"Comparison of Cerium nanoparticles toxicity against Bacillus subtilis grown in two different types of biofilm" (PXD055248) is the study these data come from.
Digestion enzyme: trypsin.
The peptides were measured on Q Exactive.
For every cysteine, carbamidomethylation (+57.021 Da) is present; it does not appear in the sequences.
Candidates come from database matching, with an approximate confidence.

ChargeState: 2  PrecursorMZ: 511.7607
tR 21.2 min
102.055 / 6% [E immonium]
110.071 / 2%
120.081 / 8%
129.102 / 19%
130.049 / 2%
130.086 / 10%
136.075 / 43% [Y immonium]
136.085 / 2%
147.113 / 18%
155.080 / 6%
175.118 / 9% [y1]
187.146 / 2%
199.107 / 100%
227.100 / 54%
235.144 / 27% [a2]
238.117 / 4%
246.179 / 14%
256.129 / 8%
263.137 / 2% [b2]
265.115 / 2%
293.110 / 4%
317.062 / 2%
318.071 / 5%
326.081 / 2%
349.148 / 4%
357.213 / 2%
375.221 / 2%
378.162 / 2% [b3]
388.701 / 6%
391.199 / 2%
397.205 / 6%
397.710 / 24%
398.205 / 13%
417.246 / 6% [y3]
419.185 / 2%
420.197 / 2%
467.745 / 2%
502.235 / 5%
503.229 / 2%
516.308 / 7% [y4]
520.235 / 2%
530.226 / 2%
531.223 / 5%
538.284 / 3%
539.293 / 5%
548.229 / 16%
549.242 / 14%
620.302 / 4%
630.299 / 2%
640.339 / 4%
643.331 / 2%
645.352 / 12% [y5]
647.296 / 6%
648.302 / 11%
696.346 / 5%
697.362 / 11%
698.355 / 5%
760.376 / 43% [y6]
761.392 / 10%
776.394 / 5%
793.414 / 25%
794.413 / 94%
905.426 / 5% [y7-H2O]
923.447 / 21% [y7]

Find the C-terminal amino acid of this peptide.
Arginine, R.

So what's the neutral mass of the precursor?
A neutral mass of 1021.507 Da follows from (m/z − 1.00728) × 2.

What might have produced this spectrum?
VYDQ[Deamidated]VLER (99%)